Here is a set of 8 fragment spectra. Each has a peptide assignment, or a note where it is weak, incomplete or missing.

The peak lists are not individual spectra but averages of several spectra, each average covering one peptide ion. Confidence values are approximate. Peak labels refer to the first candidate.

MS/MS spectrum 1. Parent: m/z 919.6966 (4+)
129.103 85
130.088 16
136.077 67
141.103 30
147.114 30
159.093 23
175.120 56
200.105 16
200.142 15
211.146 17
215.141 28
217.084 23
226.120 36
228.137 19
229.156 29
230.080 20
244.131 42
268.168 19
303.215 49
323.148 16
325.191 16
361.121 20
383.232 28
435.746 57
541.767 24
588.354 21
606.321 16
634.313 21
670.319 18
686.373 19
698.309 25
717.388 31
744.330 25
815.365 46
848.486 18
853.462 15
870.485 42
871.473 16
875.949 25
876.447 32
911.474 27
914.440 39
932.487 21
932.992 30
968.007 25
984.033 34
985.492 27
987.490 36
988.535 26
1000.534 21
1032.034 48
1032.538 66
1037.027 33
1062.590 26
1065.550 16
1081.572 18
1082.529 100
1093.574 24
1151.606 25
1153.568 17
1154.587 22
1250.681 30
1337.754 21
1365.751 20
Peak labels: y1 +K = 147.114; y6 = 744.330; y7 +A = 815.365; y8 +V = 914.440; y10 +PA = 1082.529; y10^2+ = 541.767; y11 +A = 1153.568; b5 = 698.309; b14^2+ = 875.949; b15^2+ +I = 932.487; b16^2+ +A = 968.007; b17^2+ +Q = 1032.034; b18^2+ +V = 1081.572; y1-H2O = 129.103; y1-NH3 = 130.088; b5-CH4SO = 634.313; a5 = 670.319; internal PAV = 268.168; immonium Y = 136.077; immonium W = 159.093; b14^2+ isotope = 876.447; b15^2+ isotope = 932.992; b17^2+ isotope = 1032.538; y11 isotope = 1154.587
Match: WNM(ox)LHPLETPRVPYIAQVMN(deam)DAPAVASTDYMK
Chance of being right: 0.80
Next best: W(ox)NMLHPLETPRVPYIAQVMN(deam)DAPAVASTDYMK - 0.05
Same sequence; the site is what is uncertain.
Organism: Escherichia coli

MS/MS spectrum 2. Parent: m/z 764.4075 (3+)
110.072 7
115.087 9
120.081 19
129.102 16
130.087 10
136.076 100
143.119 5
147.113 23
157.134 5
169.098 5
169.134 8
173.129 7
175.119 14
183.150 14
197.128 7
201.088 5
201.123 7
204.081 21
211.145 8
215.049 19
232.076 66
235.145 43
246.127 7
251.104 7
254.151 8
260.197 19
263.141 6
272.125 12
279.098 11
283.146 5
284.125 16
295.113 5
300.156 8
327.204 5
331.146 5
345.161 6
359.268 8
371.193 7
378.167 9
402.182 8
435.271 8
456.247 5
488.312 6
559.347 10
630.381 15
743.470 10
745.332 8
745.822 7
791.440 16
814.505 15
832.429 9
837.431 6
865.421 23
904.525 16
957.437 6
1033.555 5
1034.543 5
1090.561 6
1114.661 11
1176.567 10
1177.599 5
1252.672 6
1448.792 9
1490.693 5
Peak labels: y1 +K = 147.113; y2 +L = 260.197; y3 +V = 359.268; y4 +E = 488.312; y5 +A = 559.347; y6 +A = 630.381; y7 +I = 743.470; y8 +A = 814.505; b4 = 345.161; y1-H2O = 129.102; y1-NH3 = 130.087
Match: ACIGIITNPVNTT(ph)VAIAAEVLK
Chance of being right: 0.35
Next best: ACIGIITNPVNT(ph)TVAIAAEVLK - 0.35; ACIGIIT(ph)NPVNTTVAIAAEVLK - 0.15
Same sequence; the site is what is uncertain.
Organism: Escherichia coli

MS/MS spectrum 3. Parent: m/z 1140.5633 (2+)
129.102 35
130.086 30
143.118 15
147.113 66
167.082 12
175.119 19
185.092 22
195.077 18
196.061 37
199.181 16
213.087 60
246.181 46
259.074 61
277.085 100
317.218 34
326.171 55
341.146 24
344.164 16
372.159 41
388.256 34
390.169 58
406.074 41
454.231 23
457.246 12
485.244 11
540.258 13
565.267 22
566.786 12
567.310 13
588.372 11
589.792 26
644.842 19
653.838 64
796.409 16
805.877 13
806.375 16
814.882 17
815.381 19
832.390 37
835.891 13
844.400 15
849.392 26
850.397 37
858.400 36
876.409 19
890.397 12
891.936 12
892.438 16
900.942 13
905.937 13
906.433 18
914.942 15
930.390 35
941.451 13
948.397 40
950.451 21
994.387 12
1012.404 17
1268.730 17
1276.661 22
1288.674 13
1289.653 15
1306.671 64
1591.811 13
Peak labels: y1 +K = 147.113; y2 +V = 246.181; y3 +A = 317.218; y4 +A = 388.256; y6 +SL = 588.372; y12 = 1268.730; y15 +GID(k) = 1591.811; y15^2+ = 796.409; b2 +EM(ox) = 277.085; b3 +L = 390.169; b9 = 1012.404; y1-H2O = 129.102; y1-NH3 = 130.086; b2-CH4SO = 213.087; b2-H2O = 259.074; b3-CH4SO = 326.171; b3-H2O = 372.159; b4-H2O = 485.244; b9-CH4SO = 948.397; internal PNE = 341.146; internal PNEL = 454.231; internal PNELL = 567.310
Match: EM(ox)LIADGIDPNELLNSLAAVK and a potassium ion in place of a proton (+37.956 Da), position not fixed by the fragments
Chance of being right: 0.90
Next best: none found
Organism: Escherichia coli

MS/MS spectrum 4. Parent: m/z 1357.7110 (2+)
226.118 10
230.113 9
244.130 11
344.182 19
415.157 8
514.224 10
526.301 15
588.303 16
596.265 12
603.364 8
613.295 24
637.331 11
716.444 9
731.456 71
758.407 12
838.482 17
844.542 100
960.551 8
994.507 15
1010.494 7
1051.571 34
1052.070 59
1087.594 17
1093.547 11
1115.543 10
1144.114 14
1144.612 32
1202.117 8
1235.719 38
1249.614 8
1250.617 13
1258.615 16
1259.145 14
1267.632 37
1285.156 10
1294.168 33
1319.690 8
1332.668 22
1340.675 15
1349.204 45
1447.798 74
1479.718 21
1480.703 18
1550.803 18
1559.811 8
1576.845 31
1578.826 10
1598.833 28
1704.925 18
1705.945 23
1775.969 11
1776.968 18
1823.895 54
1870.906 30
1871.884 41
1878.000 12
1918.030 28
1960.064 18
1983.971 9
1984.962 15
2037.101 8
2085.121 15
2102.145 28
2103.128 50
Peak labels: y6 = 731.456; y7 +I = 844.542; y10 +YLD = 1235.719; y12 +PD = 1447.798; y13 +E = 1576.845; y14 +K = 1704.925; y15 +A = 1775.969; y18 +PQT = 2102.145; y18^2+ = 1051.571; y20^2+ +NA = 1144.114; b6 = 613.295; b10 = 1010.494; b12 +KE = 1267.632; b14 +PD = 1479.718; b17 +YLD = 1870.906; b18 +I = 1983.971; y13-NH3 = 1559.811; y18-NH3 = 2085.121; b6-NH3 = 596.265; b12-H2O = 1249.614; b12-NH3 = 1250.617; precursor-NH3^2+ = 1349.204; internal PQ = 226.118; internal QT = 230.113; internal NDNA = 415.157; internal PQTAK = 526.301; y18^2+ isotope = 1052.070; y20^2+ isotope = 1144.612; b14 isotope = 1480.703; y14 isotope = 1705.945; y15 isotope = 1776.968; b17 isotope = 1871.884; b18 isotope = 1984.962; y18 isotope = 2103.128
Match: VVNDNAPQTAKEPDYLDIPAFLRK
Chance of being right: 0.90
Next best: none found
Elemental formula: C122H192N32O38; Cleavages seen: 9 of 23; Organism: Escherichia coli

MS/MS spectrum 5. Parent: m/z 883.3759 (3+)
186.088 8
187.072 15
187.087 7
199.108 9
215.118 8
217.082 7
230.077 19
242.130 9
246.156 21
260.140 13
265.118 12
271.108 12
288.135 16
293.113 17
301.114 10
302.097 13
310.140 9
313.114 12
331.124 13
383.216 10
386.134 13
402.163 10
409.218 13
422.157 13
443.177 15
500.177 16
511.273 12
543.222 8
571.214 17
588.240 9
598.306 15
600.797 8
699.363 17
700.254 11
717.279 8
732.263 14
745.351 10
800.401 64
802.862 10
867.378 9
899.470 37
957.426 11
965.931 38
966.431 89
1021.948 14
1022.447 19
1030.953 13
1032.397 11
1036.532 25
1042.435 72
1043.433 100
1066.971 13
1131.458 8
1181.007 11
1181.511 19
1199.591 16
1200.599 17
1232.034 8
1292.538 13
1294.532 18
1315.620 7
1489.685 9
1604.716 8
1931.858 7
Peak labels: y2 +AR = 246.156; y3 +H = 383.216; y4 +Q = 511.273; y5 +S = 598.306; y7 +TT = 800.401; y8 +V = 899.470; y9 +H = 1036.532; y10 +Y = 1199.591; y17^2+ = 965.931; y21^2+ = 1181.007; b2 +WT = 288.135; y17-NH3^2+ = 957.426; y18-NH3^2+ = 1021.948; b4-H2O = 500.177; b5-H2O = 571.214; b6-H2O = 700.254; a2 = 260.140; internal DN(deam)A = 302.097; internal PTED = 443.177; y18-NH3^2+ isotope = 1022.447; y21^2+ isotope = 1181.511; y10 isotope = 1200.599
Match: WTDN(deam)AEPTEDSSDYHVTTSQHAR
Chance of being right: 0.85
Next best: WTDNAEPTEDSSDYHVTTSQ(deam)HAR - 0.10
Same sequence; the site is what is uncertain.
Elemental formula: C110H158N32O45; Cleavages seen: 10 of 22; Organism: Escherichia coli

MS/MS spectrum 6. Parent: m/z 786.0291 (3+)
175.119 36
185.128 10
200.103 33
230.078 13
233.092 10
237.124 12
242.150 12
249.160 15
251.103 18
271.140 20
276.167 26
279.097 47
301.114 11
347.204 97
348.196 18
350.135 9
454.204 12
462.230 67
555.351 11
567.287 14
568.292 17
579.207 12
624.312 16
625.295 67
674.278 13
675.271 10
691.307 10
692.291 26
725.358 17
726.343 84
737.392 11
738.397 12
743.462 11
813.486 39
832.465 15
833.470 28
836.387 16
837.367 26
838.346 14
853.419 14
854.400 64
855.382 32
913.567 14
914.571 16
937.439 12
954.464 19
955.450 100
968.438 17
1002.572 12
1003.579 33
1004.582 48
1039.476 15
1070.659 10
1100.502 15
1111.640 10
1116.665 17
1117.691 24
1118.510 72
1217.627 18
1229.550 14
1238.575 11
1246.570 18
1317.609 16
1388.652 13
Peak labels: y1 +R = 175.119; y2 +T = 276.167; y3 +A = 347.204; y4 +N(deam) = 462.230; y5 +Y = 625.295; y6 +T = 726.343; y7 +Q = 854.400; y8 +T = 955.450; y9 +Y = 1118.510; y10 +Q = 1246.570; y11 +A = 1317.609; y12 +A = 1388.652; b2 +YD = 279.097; b3 +A = 350.135; b5 +N(deam)N = 579.207; b6 +I = 692.291; b8 +YL = 968.438; b9 +A = 1039.476; b11 +AQ = 1238.575; y7-H2O = 836.387; y8-H2O = 937.439; y9-H2O = 1100.502; y10-NH3 = 1229.550; b6-H2O = 674.278; b6-NH3 = 675.271; a2 = 251.103; internal LA = 185.128; internal AQ = 200.103; internal N(deam)N = 230.078; internal AAQ = 271.140; internal AN(deam)N = 301.114; internal YLA = 348.196
Match: YDAN(deam)NIYLAAQYTQTYN(deam)ATR
Chance of being right: 0.50
Next best: YDANN(deam)IYLAAQYTQTYN(deam)ATR - 0.45
Same sequence; the site is what is uncertain.
Organism: Escherichia coli

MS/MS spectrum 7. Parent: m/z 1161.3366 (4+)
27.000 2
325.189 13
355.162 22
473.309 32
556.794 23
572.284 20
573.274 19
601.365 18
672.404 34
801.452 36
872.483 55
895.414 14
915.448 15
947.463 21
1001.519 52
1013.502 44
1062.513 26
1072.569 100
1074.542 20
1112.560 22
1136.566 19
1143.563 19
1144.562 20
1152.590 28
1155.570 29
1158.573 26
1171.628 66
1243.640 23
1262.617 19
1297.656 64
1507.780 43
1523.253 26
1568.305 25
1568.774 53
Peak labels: y5 = 473.309; y6 +Q = 601.365; y7 +A = 672.404; y8 +E = 801.452; y9 +A = 872.483; y10 +E = 1001.519; y11 +A = 1072.569; y12 +V = 1171.628; y30^2+ = 1568.305; y36^3+ = 1243.640; b5 = 572.284; b10 = 1013.502; b11 +V = 1112.560; b13 +AN = 1297.656; b15 +PI = 1507.780; internal NPI = 325.189; internal PEQ = 355.162; internal PEQFA = 573.274
Match: WQSGLN(deam)GGLVVANPIPEQFAMPEHTINAAIDQAVAEAEAQGVIGK
Chance of being right: 0.85
Next best: something else - 0.15
Elemental formula: C205H321N55O66S; Cleavages seen: 14 of 44; Organism: Escherichia coli

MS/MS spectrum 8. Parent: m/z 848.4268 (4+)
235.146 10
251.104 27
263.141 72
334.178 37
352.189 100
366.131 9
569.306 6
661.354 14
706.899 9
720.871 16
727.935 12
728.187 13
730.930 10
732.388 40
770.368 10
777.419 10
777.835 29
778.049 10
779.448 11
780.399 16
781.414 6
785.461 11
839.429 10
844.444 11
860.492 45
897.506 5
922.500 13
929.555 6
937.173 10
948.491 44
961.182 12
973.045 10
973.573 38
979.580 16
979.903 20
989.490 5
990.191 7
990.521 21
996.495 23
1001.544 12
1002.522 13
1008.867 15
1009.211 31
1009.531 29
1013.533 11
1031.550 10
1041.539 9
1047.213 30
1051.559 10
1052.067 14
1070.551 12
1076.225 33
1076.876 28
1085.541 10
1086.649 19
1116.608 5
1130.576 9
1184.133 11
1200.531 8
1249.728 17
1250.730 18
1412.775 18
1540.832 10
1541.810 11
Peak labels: y6 = 661.354; y7 +A = 732.388; y8 +K = 860.492; y9 +L = 973.573; y10 +L = 1086.649; y11 +Y = 1249.728; y12 +Y = 1412.775; y12^2+ = 706.899; y13 +Q = 1540.832; y18^2+ = 1051.559; y20^2+ +HK = 1184.133; y25^3+ = 961.182; y26^3+ +S = 990.191; y27^3+ +G = 1009.211; b2 +YS = 251.104; b3 +D = 366.131; b21-H2O^2+ = 1200.531; y26^3+ isotope = 990.521; y27^3+ isotope = 1009.531; y18^2+ isotope = 1052.067; y11 isotope = 1250.730; y13 isotope = 1541.810
Match: YSDGSAN(deam)NLTHKTFEAIQYYLLKASNELAK
Chance of being right: 0.50
Next best: YSDGSANN(deam)LTHKTFEAIQYYLLKASNELAK - 0.35; something else - 0.15
Same sequence; the site is what is uncertain.
Organism: Escherichia coli

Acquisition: The sample comes from Escherichia coli. Ions fragmented via HCD.